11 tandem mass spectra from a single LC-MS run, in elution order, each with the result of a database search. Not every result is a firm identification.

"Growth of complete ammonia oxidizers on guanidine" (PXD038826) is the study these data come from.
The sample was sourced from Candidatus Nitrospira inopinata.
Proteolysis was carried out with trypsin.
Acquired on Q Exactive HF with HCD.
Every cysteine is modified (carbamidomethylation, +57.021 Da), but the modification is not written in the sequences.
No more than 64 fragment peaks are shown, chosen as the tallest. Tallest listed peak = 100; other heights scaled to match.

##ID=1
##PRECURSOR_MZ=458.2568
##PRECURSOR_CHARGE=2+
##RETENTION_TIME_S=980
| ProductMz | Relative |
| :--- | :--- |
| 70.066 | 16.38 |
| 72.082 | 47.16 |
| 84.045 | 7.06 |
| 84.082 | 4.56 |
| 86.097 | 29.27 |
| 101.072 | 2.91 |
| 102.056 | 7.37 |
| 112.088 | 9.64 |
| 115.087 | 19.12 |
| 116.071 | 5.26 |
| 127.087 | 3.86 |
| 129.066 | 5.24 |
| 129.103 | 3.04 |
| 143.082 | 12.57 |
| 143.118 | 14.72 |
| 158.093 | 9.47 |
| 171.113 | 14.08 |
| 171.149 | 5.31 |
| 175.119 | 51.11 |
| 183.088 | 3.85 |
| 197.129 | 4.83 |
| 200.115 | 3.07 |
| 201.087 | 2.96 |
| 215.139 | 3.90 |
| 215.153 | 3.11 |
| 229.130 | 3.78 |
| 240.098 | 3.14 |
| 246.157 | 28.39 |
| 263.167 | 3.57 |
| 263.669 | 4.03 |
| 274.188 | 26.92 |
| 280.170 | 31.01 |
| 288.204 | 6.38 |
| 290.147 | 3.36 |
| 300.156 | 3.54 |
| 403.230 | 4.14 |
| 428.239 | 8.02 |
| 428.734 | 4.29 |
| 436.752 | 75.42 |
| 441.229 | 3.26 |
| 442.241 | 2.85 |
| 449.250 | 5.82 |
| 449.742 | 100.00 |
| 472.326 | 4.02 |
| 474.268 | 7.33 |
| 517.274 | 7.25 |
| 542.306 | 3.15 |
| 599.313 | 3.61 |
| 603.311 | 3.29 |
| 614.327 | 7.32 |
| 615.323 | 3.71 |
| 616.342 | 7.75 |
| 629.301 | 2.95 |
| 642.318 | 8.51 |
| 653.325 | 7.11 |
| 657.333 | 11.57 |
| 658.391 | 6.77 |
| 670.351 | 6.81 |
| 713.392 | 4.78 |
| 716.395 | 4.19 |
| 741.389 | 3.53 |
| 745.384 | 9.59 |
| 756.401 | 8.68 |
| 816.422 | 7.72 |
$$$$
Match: [Carbamyl]-LREAIDR
Probability correct: 65%
Alternatives: n/a
Assignments:
imm(E-H2O)	84.045
imm(L/I)	86.097
imm(E)	102.056
imm(R-NH3)	112.088
a1	129.103
y1-NH3	158.093
y1	175.119
y2	290.147
AID internal	300.156
y3	403.230
b3	442.241
p-H2O 2+	449.250
p-NH3 2+	449.742
y4	474.268
y5	603.311
a6	713.392
b6	741.389

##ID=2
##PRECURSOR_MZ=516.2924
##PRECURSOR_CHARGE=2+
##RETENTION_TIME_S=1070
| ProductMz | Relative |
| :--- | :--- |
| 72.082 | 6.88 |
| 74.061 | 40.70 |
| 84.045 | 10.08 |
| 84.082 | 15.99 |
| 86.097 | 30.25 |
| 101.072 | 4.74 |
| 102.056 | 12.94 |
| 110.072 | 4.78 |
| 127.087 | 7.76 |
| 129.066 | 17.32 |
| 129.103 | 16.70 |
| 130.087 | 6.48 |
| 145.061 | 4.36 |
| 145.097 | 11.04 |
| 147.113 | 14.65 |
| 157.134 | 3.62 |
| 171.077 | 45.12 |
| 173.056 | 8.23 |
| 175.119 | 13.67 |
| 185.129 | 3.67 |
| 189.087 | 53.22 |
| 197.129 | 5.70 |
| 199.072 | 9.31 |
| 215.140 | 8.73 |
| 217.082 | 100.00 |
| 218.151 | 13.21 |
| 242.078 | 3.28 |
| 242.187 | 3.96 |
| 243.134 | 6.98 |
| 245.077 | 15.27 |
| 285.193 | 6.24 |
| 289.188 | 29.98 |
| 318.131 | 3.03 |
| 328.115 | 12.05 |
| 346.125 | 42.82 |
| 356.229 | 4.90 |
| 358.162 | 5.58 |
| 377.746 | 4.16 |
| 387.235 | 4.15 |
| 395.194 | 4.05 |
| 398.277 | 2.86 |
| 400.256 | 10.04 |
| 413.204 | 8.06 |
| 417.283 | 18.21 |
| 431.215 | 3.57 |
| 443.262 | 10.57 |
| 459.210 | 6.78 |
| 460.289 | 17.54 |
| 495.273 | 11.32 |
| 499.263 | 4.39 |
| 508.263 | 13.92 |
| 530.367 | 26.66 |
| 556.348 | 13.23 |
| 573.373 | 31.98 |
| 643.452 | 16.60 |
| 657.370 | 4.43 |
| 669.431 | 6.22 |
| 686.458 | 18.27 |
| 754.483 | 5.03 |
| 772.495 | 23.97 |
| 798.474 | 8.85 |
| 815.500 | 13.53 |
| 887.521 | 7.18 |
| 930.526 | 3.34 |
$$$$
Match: TDEIIK[Carbamyl]AAK
Probability correct: 90%
Alternatives: n/a
Share of listed intensity explained: 66%
Residues the ladder does not order: none
Assignments:
a1	74.061
imm(E-H2O)	84.045
imm(K-NH3)	84.082
imm(L/I)	86.097
imm(E)	102.056
y1-H2O	129.103
y1-NH3	130.087
y1	147.113
a2	189.087
b2-H2O	199.072
EI-CO internal	215.140
b2	217.082
y2	218.151
EI internal	243.134
DE internal	245.077
IK[Carbamyl] internal	285.193
y3	289.188
a3	318.131
b3-H2O	328.115
b3	346.125
IK[Carbamyl]A internal	356.229
DEI internal	358.162
IIK[Carbamyl] internal	398.277
a4	431.215
y4-NH3	443.262
b4	459.210
y4	460.289
y5-NH3	556.348
y5	573.373
y6-NH3	669.431
y6	686.458
y7-NH3	798.474
y7	815.500
y8	930.526

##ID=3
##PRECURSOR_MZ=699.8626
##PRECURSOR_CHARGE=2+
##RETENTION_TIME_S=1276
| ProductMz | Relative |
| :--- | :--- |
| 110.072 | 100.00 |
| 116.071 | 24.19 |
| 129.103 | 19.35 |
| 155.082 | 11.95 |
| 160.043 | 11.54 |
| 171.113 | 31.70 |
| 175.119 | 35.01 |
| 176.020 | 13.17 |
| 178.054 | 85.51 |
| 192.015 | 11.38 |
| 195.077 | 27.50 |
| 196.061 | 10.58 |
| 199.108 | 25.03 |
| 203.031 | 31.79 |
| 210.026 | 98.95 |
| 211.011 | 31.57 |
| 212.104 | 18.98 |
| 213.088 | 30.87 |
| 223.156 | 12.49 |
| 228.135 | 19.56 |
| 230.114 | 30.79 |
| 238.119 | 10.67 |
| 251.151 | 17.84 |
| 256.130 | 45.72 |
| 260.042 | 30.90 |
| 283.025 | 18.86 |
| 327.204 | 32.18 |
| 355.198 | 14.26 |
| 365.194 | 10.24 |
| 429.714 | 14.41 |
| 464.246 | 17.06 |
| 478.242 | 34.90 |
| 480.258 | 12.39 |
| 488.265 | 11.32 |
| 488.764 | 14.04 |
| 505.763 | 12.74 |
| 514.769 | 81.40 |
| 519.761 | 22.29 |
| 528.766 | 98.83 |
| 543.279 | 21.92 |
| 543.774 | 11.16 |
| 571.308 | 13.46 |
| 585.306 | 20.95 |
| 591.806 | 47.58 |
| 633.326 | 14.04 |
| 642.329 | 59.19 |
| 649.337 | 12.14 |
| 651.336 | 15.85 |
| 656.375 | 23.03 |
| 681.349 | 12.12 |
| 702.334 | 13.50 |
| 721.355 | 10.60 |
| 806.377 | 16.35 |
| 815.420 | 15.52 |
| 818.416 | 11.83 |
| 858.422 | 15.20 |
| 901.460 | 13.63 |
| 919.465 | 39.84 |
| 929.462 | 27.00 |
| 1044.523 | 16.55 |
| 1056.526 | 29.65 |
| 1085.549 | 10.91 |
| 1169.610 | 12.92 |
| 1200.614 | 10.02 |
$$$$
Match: TPGVGEHQLHINP
Probability correct: 99%
Alternatives: n/a
Share of listed intensity explained: 51%
Residues the ladder does not order: G5-Q8
Assignments:
imm(H)	110.072
y1	116.071
PG internal	155.082
a2	171.113
b2	199.108
y2-H2O	212.104
y2-NH3	213.088
LH-CO internal	223.156
a3	228.135
y2	230.114
b3-H2O	238.119
LH internal	251.151
b3	256.130
a4	327.204
b4	355.198
HIN internal	365.194
y4	480.258
b10-H2O 2+	519.761
b10 2+	528.766
b11 2+	585.306
y11-H2O 2+	591.806
b12-H2O 2+	633.326
b12 2+	642.329
y12 2+	649.337
b8	806.377
b9-H2O	901.460
b9	919.465
y9	1044.523
b10	1056.526
b11	1169.610
y11	1200.614

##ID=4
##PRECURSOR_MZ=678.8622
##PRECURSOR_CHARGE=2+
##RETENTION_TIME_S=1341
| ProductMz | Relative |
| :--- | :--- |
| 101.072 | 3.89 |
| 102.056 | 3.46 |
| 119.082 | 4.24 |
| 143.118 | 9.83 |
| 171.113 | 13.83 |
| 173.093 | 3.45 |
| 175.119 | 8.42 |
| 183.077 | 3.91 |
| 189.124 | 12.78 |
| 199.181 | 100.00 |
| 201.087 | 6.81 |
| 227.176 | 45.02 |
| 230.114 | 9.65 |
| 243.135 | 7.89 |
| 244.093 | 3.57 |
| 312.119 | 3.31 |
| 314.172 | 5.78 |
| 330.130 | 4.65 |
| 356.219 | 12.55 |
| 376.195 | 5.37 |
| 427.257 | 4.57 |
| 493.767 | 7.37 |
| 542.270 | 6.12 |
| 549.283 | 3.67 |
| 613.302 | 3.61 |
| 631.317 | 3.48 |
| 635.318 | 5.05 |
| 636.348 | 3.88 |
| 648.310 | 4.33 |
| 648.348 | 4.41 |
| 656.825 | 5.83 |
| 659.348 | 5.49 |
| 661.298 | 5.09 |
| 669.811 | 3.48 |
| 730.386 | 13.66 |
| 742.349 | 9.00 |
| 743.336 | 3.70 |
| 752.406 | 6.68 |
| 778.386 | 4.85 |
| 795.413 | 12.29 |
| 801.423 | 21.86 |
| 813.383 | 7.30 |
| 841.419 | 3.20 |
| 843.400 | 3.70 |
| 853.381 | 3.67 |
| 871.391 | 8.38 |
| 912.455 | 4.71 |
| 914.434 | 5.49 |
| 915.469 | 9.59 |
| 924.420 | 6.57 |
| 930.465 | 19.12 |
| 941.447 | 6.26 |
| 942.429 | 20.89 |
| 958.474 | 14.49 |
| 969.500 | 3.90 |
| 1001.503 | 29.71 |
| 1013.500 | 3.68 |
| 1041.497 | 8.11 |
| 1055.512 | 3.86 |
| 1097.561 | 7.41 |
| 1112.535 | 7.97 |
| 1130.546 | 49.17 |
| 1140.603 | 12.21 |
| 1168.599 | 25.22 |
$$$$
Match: LIEAEAARDQAVA
Probability correct: 99%
Alternatives: n/a
Share of listed intensity explained: 65%
Residues the ladder does not order: R8-D9, V12-A13
Assignments:
imm(Q)	101.072
imm(E)	102.056
y2-H2O	171.113
EA-CO internal	173.093
EA-H2O internal	183.077
y2	189.124
a2	199.181
EA internal	201.087
b2	227.176
IE internal	243.135
DQ internal	244.093
EAE-H2O internal	312.119
IEA internal	314.172
EAE internal	330.130
b3	356.219
b4	427.257
b10 2+	549.283
y6	659.348
y7	730.386
y8	801.423
y9-H2O	912.455
y9	930.465
b9	969.500
y10	1001.503
b10	1097.561
y11-H2O	1112.535
y11	1130.546
a11	1140.603
b11	1168.599

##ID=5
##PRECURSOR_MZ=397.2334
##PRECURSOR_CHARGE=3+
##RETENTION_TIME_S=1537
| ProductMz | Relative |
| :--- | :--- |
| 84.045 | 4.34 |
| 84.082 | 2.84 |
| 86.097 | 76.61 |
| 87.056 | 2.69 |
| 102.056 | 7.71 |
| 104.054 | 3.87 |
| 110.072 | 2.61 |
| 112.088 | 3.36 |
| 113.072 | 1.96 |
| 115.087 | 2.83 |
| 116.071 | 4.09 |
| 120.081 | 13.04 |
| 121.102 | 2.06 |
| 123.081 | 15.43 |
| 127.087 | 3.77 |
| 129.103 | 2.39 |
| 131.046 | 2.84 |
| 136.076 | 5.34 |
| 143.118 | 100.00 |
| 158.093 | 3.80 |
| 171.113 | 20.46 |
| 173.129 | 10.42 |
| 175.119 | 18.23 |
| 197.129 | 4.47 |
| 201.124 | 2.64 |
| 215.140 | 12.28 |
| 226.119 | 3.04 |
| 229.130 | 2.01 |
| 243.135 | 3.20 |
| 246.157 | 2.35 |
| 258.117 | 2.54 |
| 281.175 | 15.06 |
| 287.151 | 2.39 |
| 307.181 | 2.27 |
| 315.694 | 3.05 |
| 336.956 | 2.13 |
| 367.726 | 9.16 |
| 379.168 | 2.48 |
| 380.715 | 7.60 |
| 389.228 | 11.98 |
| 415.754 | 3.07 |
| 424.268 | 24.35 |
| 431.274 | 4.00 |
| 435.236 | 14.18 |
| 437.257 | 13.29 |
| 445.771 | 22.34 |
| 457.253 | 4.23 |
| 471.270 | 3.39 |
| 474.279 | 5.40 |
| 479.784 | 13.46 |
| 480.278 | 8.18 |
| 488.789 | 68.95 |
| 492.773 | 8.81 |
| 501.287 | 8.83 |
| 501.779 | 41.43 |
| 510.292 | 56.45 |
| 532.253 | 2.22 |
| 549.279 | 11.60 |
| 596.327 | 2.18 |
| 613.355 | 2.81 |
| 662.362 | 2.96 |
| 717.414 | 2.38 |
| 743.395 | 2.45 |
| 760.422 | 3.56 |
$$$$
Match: GLELFRGK[Carbamyl]AR
Probability correct: 90%
Alternatives: n/a
Share of listed intensity explained: 62%
Residues the ladder does not order: G1-L2, G7-K8
Assignments:
imm(E-H2O)	84.045
imm(L/I)	86.097
imm(E)	102.056
imm(R-NH3)	112.088
imm(F)	120.081
a2	143.118
y1-NH3	158.093
b2	171.113
y1	175.119
LE-CO internal	215.140
y2-NH3	229.130
LE internal	243.135
y2	246.157
y5-NH3 2+	307.181
y5 2+	315.694
y6-NH3 2+	380.715
y6 2+	389.228
y7-NH3 2+	437.257
y7 2+	445.771
y4-NH3	457.253
y4	474.279
y8-H2O 2+	501.287
y8-NH3 2+	501.779
y8 2+	510.292
y5-NH3	613.355
y6-NH3	760.422

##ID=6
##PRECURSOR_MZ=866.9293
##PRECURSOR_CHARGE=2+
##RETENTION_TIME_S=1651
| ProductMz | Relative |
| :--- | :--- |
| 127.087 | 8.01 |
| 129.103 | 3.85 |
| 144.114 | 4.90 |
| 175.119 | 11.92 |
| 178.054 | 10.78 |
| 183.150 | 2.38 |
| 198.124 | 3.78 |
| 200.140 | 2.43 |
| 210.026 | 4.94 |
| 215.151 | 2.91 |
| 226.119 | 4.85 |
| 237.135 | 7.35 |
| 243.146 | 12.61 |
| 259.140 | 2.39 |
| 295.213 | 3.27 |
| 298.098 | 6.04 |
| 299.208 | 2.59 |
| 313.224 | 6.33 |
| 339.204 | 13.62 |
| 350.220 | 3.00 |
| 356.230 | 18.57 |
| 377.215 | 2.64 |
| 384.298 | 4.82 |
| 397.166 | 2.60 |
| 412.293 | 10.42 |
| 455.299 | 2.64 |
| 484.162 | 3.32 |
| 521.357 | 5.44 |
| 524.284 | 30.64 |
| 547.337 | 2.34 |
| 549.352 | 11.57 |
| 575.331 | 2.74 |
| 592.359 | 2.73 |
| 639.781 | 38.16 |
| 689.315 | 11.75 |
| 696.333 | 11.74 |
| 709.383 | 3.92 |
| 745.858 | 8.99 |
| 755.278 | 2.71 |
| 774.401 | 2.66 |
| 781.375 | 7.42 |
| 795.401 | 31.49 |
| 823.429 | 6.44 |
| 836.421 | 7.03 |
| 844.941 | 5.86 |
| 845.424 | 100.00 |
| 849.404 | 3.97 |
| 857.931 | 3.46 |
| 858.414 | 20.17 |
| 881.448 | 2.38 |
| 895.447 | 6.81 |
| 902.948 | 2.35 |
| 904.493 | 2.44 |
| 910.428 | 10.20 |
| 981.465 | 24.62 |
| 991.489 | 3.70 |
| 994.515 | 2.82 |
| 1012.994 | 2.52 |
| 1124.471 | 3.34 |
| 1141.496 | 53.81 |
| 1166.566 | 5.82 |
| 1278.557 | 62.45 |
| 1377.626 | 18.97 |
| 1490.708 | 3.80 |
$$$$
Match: K[Carbamyl]AIVHCADVGDFTTR
Probability correct: 85%
Alternatives: n/a
Share of listed intensity explained: 65%
Residues the ladder does not order: G10-D11
Assignments:
a1	144.114
y1	175.119
a2	215.151
b2-NH3	226.119
VH internal	237.135
b2	243.146
y2-NH3	259.140
HC internal	298.098
b3-NH3	339.204
IVH internal	350.220
b3	356.230
y3	377.215
VHC internal	397.166
b4	455.299
HCAD internal	484.162
y4	524.284
b5-NH3	575.331
b5	592.359
y11 2+	639.781
y12 2+	689.315
y6	696.333
y13 2+	745.858
y14 2+	781.375
y7	795.401
b7	823.429
p-NH3 2+	858.414
y8	910.428
y9	981.465
y10-NH3	1124.471
y10	1141.496
y11	1278.557
y12	1377.626
y13	1490.708

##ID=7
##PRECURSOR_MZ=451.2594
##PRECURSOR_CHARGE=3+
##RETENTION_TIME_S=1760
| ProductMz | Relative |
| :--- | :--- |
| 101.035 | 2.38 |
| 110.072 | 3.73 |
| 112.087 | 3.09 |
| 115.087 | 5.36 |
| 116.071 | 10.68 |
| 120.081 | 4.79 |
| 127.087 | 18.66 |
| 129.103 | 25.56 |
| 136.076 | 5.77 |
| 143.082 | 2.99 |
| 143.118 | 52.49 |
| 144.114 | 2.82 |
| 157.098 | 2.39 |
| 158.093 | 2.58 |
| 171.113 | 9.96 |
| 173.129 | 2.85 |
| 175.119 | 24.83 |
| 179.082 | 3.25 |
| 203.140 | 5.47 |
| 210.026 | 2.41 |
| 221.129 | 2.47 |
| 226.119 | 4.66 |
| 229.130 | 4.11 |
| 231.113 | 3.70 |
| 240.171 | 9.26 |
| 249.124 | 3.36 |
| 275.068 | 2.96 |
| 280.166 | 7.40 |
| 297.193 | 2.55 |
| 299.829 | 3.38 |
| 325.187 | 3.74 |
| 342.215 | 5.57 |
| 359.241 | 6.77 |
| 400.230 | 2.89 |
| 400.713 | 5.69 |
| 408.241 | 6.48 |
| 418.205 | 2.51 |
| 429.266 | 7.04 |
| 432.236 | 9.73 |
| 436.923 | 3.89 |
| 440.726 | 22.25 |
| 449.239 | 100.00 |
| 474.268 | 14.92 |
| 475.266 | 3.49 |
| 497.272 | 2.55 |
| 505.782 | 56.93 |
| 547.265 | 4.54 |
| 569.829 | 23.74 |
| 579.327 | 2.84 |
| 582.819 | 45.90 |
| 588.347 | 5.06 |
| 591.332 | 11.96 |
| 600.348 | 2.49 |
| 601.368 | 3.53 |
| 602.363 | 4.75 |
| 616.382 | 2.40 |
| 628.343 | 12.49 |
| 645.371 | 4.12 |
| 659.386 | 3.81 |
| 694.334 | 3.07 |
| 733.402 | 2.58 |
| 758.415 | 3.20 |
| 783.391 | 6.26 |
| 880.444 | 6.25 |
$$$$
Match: GLK[Carbamyl]LPPRDAWR
Probability correct: 85%
Alternatives: [Carbamyl]-GLKLPPRDAWR (prob. 5%)
Share of listed intensity explained: 59%
Residues the ladder does not order: G1-L2, P6-R7, A9-W10
Assignments under the best match:
imm(R-NH3)	112.087
a2	143.118
y1-NH3	158.093
b2	171.113
y1	175.119
b3-NH3	325.187
b3	342.215
y6 2+	400.713
y3	432.236
y7-NH3 2+	440.726
y7 2+	449.239
y8-NH3 2+	497.272
y8 2+	505.782
y4	547.265
y9-NH3 2+	582.819
y9 2+	591.332
y6-NH3	783.391
y7-NH3	880.444

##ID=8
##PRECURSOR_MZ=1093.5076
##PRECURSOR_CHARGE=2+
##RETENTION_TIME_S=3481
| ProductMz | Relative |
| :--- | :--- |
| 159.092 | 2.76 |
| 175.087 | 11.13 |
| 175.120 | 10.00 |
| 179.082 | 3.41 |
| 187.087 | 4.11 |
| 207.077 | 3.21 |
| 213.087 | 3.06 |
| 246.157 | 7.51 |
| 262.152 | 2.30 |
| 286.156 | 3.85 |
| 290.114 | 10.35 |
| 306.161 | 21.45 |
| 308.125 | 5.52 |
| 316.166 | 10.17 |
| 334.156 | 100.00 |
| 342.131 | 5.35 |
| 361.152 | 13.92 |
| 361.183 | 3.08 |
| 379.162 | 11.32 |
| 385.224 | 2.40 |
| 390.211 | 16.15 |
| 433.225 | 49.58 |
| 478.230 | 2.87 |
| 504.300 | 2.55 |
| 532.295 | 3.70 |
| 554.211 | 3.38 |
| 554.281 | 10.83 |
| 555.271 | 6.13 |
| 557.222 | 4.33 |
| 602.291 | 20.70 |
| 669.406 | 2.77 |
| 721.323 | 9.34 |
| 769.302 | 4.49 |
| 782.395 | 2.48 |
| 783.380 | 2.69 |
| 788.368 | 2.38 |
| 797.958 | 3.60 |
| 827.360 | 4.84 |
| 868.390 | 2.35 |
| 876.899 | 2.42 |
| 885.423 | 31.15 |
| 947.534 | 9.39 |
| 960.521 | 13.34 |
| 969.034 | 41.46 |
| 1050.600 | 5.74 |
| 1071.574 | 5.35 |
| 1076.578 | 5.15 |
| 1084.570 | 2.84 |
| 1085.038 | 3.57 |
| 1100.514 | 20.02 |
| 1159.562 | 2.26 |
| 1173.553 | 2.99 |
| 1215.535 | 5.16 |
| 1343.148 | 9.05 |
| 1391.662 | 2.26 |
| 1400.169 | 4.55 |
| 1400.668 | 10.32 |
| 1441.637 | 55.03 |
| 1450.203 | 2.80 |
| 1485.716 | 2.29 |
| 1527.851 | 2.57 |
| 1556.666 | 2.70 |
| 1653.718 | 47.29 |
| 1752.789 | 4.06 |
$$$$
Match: FWVVPDPEDSQPWPDQSR with an M+1 precursor
Probability correct: 99%
Alternatives: n/a
Share of listed intensity explained: 64%
Residues the ladder does not order: F1-W2, P7-E8, S10-Q11, P14-D15
Assignments:
imm(W)	159.092
y1	175.120
PD internal	213.087
y2	262.152
WV internal	286.156
a2	306.161
b2	334.156
DPE internal	342.131
WVV internal	385.224
y3	390.211
b3	433.225
a4	504.300
b4	532.295
PDPED internal	554.211
PEDSQ internal	557.222
y5	602.291
y12 2+	721.323
y6	788.368
y14 2+	827.360
y7-NH3	868.390
y15 2+	876.899
y7	885.423
y9	1100.514
y10	1215.535
y12	1441.637
y13	1556.666
y14	1653.718
y15	1752.789

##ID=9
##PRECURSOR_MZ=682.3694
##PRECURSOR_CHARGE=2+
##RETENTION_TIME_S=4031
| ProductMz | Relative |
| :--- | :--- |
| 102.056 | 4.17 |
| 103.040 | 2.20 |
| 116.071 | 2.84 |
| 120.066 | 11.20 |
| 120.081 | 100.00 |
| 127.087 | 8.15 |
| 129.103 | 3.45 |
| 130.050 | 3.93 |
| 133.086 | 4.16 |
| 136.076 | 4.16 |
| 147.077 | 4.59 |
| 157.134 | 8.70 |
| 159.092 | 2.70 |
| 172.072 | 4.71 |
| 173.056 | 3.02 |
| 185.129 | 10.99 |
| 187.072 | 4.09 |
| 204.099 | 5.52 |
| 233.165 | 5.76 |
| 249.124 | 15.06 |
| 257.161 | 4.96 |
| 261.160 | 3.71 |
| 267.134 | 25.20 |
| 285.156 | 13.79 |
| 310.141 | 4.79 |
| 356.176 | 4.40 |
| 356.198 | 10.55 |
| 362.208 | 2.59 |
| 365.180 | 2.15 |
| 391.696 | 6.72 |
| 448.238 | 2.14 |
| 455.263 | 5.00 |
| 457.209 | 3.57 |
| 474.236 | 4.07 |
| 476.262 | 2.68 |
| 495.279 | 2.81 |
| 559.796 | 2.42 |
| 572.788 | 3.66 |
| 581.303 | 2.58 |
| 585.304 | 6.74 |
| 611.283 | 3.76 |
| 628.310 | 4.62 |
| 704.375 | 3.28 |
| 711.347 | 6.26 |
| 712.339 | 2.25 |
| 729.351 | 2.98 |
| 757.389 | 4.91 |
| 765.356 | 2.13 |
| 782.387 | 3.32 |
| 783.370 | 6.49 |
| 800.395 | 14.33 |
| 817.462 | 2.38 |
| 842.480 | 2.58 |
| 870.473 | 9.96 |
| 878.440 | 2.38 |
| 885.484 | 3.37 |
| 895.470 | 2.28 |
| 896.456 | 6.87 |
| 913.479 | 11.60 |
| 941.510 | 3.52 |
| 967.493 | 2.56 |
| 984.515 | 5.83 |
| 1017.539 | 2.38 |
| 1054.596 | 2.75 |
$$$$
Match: LAPPDFK[Carbamyl]TALFT
Probability correct: 90%
Alternatives: n/a
Share of listed intensity explained: 57%
Residues the ladder does not order: L1-A2, P3-D5, K7-T8
Assignments:
y1-H2O	102.056
y1	120.066
imm(F)	120.081
a2	157.134
b2	185.129
LF-CO internal	233.165
y2-H2O	249.124
LF internal	261.160
y2	267.134
PPD internal	310.141
y6 2+	362.208
b8-H2O 2+	448.238
PPDF internal	457.209
y10-H2O 2+	581.303
PPDFK[Carbamyl] internal	628.310
y7	870.473
a8	885.484
b8-H2O	895.470
b8-NH3	896.456
b8	913.479
b9-NH3	967.493
b9	984.515

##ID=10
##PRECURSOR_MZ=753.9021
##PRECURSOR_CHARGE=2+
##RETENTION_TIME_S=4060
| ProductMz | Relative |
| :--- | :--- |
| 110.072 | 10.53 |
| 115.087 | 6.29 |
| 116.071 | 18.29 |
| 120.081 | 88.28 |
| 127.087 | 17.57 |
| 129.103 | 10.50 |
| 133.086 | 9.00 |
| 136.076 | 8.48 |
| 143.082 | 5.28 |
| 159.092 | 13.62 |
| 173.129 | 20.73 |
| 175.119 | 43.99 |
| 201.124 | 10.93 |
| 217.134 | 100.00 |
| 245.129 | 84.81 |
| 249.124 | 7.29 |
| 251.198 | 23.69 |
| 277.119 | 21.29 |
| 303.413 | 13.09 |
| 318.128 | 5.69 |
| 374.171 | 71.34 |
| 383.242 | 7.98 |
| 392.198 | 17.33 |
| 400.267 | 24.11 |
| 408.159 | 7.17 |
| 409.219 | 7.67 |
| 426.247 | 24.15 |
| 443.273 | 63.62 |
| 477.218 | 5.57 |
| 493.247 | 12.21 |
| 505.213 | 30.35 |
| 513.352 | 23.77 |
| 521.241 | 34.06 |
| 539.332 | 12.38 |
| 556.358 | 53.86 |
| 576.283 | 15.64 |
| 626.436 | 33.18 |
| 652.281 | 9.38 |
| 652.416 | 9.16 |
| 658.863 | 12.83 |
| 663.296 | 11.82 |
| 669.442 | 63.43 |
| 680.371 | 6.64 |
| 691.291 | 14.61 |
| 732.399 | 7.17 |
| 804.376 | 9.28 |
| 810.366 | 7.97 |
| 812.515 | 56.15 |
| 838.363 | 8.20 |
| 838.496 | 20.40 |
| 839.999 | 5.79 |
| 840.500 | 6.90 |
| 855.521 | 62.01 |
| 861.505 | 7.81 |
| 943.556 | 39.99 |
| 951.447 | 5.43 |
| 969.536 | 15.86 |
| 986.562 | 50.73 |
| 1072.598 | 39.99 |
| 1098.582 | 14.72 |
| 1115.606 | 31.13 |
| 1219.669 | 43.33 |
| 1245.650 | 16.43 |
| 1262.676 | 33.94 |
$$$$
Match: FPFEMWILPK[Carbamyl]R
Probability correct: 85%
Alternatives: n/a
Share of listed intensity explained: 68%
Residues the ladder does not order: P9-K10
Assignments:
imm(F)	120.081
imm(W)	159.092
y1	175.119
a2	217.134
b2	245.129
FE-CO internal	249.124
FE internal	277.119
MW internal	318.128
PFE internal	374.171
b3	392.198
FEM internal	408.159
y3-NH3	426.247
y3	443.273
a4	493.247
PFEM internal	505.213
b4	521.241
y4-NH3	539.332
y4	556.358
b5	652.281
y5-NH3	652.416
y5	669.442
y10 2+	680.371
PFEMW internal	691.291
PFEMWI internal	804.376
a6	810.366
b6	838.363
y6-NH3	838.496
y6	855.521
b7	951.447
y7-NH3	969.536
y7	986.562
y8-NH3	1098.582
y8	1115.606
y9-NH3	1245.650
y9	1262.676

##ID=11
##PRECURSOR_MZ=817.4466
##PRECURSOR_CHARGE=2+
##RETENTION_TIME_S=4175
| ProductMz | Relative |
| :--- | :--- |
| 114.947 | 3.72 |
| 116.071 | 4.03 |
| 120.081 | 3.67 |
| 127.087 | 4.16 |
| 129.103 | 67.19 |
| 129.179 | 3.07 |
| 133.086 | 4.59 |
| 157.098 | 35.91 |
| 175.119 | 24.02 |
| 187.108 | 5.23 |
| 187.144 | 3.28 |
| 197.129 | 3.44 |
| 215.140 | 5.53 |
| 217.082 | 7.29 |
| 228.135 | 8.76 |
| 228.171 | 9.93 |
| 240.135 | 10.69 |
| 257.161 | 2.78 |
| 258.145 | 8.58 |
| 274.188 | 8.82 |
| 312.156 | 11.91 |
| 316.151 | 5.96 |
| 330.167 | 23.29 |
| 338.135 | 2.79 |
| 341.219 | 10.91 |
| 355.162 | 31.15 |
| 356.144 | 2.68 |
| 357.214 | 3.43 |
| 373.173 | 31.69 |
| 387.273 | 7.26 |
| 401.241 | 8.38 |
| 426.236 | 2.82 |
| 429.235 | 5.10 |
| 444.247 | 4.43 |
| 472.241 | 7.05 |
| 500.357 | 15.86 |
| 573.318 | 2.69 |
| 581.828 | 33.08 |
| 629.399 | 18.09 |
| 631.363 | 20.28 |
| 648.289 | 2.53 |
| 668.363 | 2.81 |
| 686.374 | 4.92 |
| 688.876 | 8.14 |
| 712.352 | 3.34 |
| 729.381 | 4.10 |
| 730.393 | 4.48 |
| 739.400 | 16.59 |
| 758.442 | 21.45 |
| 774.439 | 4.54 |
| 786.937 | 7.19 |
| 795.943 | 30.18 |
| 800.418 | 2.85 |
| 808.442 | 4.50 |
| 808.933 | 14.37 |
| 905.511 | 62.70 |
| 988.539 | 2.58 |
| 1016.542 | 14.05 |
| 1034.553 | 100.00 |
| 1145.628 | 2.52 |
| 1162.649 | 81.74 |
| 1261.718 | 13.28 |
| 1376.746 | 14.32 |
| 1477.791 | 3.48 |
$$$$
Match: [Carbamyl]-LTDVKEFEELIVR
Probability correct: 85%
Alternatives: n/a
Share of listed intensity explained: 81%
Residues the ladder does not order: none
Assignments:
imm(F)	120.081
a1	129.103
b1	157.098
y1	175.119
TD internal	217.082
VK internal	228.171
b2-H2O	240.135
y2-NH3	257.161
b2	258.145
y2	274.188
TDV internal	316.151
b3-H2O	355.162
VKE internal	357.214
b3	373.173
y3	387.273
a4	444.247
b4	472.241
y4	500.357
y9-NH3 2+	573.318
y9 2+	581.828
y5	629.399
y10 2+	631.363
y11 2+	688.876
b6-NH3	712.352
b6	729.381
b12 2+	730.393
y12 2+	739.400
y6	758.442
p-H2O 2+	808.442
p-NH3 2+	808.933
y7	905.511
y8-H2O	1016.542
y8	1034.553
y9-NH3	1145.628
y9	1162.649
y10	1261.718
y11	1376.746
y12	1477.791